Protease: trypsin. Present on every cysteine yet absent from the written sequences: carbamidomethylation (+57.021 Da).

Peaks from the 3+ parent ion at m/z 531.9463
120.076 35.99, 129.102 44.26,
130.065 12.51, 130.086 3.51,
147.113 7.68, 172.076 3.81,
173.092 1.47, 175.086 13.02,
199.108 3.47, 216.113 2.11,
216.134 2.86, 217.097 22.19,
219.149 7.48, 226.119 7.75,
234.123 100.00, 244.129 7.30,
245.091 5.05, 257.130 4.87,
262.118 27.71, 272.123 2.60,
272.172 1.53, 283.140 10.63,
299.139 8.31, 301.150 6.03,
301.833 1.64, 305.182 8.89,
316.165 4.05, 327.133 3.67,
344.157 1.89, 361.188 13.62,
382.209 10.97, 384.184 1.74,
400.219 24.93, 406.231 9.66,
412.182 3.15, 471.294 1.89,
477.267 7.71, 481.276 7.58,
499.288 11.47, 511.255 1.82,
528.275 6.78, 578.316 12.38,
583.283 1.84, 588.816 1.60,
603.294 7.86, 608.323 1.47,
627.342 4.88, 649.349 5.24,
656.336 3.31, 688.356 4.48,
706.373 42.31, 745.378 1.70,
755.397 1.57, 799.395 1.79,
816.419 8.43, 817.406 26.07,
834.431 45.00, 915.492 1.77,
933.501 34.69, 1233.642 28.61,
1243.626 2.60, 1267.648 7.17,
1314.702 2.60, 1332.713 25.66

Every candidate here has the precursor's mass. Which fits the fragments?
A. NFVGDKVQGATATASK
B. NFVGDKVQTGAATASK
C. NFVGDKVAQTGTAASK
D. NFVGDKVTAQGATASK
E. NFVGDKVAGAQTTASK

A = NFVGDKVQGATATASK.

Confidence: firm
What each peak is: 129.102 y(1)-18, 130.086 y(1)-17, 147.113 y(1), 173.092 AT internal, 216.134 y(2)-18, 234.123 a(2), 244.129 DK internal, 245.091 b(2)-17, 262.118 b(2), 272.123 VGD internal, 301.150 GDK internal, 305.182 y(3), 344.157 b(3)-17, 361.188 b(3), 400.219 VGDK internal, 406.231 y(4), 477.267 y(5), 578.316 y(6), 588.816 y(12)(2+), 608.323 y(13)-18(2+), 649.349 y(7), 688.356 y(8)-18, 706.373 y(8), 816.419 y(9)-18, 817.406 y(9)-17, 834.431 y(9), 915.492 y(10)-18, 933.501 y(10), 1233.642 y(13), 1314.702 y(14)-18, 1332.713 y(14)